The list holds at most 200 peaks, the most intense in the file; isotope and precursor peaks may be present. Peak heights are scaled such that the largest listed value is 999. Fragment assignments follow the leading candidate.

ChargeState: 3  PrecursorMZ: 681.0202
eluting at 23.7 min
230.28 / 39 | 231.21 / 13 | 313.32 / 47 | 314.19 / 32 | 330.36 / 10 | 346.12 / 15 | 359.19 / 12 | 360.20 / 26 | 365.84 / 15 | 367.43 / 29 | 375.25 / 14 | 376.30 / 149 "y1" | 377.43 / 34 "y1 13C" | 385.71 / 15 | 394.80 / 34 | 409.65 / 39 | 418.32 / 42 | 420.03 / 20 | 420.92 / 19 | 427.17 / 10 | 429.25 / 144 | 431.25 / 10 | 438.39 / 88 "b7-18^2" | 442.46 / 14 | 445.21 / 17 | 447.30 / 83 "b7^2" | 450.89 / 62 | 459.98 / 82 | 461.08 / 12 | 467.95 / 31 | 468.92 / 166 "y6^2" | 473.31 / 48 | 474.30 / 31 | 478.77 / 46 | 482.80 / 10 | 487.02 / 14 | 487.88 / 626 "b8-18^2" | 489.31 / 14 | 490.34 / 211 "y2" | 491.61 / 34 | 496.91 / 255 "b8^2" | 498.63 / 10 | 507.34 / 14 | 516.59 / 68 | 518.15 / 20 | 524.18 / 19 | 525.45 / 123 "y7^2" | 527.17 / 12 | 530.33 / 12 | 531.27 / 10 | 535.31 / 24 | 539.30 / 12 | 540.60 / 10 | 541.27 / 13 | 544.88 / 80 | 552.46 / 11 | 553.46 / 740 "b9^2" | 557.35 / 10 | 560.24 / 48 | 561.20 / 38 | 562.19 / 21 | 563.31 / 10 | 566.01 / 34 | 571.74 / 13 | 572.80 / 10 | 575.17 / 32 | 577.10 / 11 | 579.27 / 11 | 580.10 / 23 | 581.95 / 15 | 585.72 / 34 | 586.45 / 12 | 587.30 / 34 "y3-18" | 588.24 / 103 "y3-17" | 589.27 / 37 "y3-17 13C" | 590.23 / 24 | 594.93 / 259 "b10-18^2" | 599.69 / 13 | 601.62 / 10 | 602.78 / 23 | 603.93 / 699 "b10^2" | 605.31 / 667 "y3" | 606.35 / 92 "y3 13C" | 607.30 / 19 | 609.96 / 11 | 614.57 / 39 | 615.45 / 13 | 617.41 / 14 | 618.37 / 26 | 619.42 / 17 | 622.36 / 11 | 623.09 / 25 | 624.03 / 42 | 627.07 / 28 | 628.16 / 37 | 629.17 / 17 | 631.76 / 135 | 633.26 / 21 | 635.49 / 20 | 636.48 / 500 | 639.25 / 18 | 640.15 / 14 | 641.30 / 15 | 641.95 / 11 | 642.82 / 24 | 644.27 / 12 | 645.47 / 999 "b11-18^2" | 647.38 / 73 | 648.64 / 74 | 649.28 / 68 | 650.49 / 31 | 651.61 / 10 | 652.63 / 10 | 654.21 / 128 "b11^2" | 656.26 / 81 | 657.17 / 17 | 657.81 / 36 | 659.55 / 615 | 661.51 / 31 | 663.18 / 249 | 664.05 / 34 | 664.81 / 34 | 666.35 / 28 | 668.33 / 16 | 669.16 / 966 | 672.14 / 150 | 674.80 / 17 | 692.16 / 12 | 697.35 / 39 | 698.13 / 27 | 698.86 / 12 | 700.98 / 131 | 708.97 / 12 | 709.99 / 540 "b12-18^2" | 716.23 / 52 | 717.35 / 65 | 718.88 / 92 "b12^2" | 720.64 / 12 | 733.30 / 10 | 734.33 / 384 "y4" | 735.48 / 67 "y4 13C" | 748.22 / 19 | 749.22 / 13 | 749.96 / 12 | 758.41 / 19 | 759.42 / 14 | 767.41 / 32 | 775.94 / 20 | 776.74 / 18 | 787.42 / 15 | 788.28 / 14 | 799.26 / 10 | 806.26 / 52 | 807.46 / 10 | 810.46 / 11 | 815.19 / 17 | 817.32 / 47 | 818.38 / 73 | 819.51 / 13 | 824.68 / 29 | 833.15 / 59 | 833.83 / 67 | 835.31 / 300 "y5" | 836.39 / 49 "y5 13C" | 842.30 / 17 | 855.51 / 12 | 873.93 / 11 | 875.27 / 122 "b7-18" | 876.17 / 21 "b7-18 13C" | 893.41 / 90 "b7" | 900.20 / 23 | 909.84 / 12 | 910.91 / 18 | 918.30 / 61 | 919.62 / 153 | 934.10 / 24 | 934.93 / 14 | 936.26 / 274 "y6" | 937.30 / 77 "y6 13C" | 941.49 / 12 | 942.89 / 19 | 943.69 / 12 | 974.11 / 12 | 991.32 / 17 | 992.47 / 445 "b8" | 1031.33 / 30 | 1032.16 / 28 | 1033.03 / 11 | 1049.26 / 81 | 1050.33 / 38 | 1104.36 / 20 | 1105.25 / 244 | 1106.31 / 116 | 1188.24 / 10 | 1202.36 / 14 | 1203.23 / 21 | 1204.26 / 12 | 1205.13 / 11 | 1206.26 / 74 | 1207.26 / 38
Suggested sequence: (tmt)-SNSNSSSVITTEDNK(tmt)
Estimated probability: 0.99
Lower-ranked matches: -
Molecular formula: C77[13C]8H143N21[15N]2O34
Calculated mass: 2040.0377 Da
Cleavages seen: 8 of 14
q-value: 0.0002
Stretches of unproven order: S1-S7

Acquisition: Species sampled: Homo sapiens. Sample details: run type: fraction series; material: hiPSC-derived pancreatic endocrine cells and adult pancreatic islets (mixed in TMT pool); extract: basic pH reversed-phase peptide fraction. Digestion: trypsin. Fragmentation: CID; instrument: Orbitrap Fusion. MS2 resolution: low (0.5 m/z tolerance).